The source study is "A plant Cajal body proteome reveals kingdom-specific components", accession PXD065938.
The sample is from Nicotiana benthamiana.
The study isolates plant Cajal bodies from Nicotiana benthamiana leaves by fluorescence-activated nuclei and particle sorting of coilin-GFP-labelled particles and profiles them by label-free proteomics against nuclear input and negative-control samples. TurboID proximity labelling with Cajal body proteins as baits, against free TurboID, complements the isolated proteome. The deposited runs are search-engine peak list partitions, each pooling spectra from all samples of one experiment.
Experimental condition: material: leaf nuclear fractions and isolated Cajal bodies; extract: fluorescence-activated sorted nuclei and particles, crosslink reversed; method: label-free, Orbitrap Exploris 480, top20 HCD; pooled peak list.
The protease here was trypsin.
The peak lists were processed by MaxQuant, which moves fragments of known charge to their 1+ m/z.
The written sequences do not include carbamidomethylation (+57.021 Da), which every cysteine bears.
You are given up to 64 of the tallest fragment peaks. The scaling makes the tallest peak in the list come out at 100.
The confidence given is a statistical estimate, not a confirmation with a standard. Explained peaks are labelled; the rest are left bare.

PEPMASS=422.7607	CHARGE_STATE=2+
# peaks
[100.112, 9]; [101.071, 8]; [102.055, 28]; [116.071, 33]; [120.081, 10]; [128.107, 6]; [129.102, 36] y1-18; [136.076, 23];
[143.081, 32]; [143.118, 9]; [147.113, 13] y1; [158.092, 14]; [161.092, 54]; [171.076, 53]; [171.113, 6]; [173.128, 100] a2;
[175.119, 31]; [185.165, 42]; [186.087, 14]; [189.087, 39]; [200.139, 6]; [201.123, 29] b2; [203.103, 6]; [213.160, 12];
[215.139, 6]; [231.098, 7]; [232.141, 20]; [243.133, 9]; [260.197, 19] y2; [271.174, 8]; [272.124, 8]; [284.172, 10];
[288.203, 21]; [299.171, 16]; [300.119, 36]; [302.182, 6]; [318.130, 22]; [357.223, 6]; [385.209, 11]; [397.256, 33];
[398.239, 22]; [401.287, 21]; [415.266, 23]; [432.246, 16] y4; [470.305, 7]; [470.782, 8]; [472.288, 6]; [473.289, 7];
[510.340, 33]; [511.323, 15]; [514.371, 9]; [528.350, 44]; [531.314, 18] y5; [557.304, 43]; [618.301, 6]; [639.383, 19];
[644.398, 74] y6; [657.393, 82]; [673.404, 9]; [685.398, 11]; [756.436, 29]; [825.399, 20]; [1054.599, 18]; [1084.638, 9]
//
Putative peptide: TVLVGDIK - 99%
Modified residues: none | Elemental formula: C38H69N9O12 | Theoretical neutral mass: 843.5066 Da | Backbone bonds with an ion: 5 of 7 | Observed mass: 843.507 Da | Order taken from the database: T1-V2, G5-D6